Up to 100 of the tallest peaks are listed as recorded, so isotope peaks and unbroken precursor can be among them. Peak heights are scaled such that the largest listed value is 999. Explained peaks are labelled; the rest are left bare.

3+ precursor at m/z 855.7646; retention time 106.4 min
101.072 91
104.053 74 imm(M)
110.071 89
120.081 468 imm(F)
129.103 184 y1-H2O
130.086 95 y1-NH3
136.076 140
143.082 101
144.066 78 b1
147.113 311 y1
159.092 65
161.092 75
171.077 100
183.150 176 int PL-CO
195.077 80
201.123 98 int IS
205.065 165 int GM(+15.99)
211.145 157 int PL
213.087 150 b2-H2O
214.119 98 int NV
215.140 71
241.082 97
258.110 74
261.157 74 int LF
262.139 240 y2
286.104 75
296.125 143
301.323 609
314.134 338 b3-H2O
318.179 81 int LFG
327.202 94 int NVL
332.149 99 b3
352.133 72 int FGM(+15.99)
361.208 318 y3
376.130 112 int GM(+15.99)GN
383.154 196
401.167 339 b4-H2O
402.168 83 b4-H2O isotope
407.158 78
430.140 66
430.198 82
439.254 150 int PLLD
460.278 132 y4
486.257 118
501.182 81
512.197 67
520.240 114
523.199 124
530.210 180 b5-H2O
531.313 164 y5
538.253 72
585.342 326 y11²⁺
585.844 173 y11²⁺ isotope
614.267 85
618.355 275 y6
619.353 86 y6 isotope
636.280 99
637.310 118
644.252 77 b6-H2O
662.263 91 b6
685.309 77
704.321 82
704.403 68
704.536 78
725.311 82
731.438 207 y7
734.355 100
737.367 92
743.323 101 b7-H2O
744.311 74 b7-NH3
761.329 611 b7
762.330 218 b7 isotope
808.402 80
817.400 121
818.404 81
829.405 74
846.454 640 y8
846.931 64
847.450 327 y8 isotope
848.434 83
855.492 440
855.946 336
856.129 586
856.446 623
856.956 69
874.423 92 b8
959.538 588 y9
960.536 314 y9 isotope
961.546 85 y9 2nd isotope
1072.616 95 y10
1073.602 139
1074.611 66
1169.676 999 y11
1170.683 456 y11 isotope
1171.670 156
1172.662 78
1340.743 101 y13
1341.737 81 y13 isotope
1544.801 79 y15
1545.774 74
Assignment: (+42.01)-TSTSENVLFGM(+15.99)GNPLLDISAVVDK 0.99
Elemental formula: C111H181N27O40S | Mass error: +1.6 ppm | Intensity explained: 61% | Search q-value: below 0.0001 | Protein: Isoform 2 of Adenosine kinase (Adk, P55264-2) | Neutral mass: 2564.272 Da | Order not shown by the fragments: S2-T3, S4-N6, G10-M11, G12-N13

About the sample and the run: The sample comes from Mus musculus. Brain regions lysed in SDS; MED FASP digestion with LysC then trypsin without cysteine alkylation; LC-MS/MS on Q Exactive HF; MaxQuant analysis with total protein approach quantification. Recorded for this sample: strain: C57BL/10J; extract: SDS lysate, MED FASP LysC and trypsin digest. The peptides come from proteins digested with trypsin. Setup: Q Exactive HF, HCD.